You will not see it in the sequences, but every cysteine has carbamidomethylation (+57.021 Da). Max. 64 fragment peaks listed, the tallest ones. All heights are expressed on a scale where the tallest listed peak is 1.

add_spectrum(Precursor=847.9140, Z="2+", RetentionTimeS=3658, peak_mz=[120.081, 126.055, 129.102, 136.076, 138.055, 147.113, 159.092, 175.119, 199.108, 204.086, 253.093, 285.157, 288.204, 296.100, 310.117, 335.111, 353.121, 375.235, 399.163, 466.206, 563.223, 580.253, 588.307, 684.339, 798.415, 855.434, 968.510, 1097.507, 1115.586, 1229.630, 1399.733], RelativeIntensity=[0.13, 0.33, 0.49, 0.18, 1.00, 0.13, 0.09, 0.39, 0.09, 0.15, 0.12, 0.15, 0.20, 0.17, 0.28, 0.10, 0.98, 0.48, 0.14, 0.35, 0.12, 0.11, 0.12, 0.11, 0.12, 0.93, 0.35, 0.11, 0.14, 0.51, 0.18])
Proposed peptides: {"(carb)-DHGINFIGPNPDSIR": "strong"}
Modifications: carbamylation on the N-terminus
Molecular formula: C73H111N23O24
Calculated mass: 1693.8172 Da
Mass error: -2.2 ppm
Matched intensity: 63%
Bonds covered: 10 of 14
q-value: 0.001
Order not fixed by the main ion series: D1-H2, P9-D12
Matched peaks:
120.081 → immonium F
175.119 → y1
285.157 → GIN internal
288.204 → y2
296.100 → b2
335.111 → b3-18
353.121 → b3
375.235 → y3
466.206 → b4
563.223 → b5-17
580.253 → b5
684.339 → y6-17
798.415 → y7
855.434 → y8
968.510 → y9
1115.586 → y10
1229.630 → y11
1399.733 → y13

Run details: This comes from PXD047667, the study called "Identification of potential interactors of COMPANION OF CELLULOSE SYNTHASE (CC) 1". The origin of the sample is Arabidopsis thaliana. Sample conditions: material: seedlings; time: 10 days growth; medium: liquid half-strength Murashige and Skoog with 1% sucrose; extract: microsomal fraction, anti-GFP immunoprecipitation. The proteins underwent trypsin digestion. For these measurements the instrument was Q Exactive HF and fragmentation was done by HCD.